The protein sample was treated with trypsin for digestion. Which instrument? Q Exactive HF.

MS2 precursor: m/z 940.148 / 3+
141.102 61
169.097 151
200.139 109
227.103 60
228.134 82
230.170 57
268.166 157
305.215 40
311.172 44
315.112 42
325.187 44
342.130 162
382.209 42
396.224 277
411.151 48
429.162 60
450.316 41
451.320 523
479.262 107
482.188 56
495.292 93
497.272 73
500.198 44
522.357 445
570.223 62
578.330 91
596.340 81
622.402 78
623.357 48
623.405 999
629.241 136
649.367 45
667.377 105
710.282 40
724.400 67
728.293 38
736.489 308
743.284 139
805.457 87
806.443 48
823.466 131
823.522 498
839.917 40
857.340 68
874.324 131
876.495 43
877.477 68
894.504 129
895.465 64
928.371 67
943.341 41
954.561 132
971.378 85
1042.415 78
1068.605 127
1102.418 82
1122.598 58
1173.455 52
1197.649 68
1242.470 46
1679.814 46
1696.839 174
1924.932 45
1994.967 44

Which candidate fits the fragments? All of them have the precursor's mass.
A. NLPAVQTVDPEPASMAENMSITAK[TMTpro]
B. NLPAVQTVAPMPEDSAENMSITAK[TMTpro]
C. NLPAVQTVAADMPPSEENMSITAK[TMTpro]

B, peptide NLPAVQTVAPMPEDSAENMSITAK[TMTpro]. Ion matches (b and y): 15 for A, 19 for B and 17 for C.

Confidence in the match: 99%
Fragment annotation: 141.102 is int PA-28, 169.097 is int PA, 200.139 is a2, 227.103 is int PE, 228.134 is b2, 268.166 is int PAV, 305.215 is tag ion, 325.187 is b3, 342.130 is int PED, 396.224 is b4, 429.162 is int PEDS, 451.320 is y1, 495.292 is b5, 497.272 is int PAVQT, 500.198 is int PEDSA, 522.357 is y2, 570.223 is int PMPED, 596.340 is int PAVQTV, 623.357 is b6, 623.405 is y3, 629.241 is int PEDSAE, 724.400 is b7, 736.489 is y4, 805.457 is b8-18, 806.443 is b8-17, 823.466 is b8, 823.522 is y5, 839.917 is y13-18(2+), 876.495 is b9-18, 877.477 is b9-17, 894.504 is b9, 954.561 is y6, 1068.605 is y7, 1122.598 is b11, 1197.649 is y8, 1679.814 is y13-17, 1696.839 is y13, 1924.932 is y15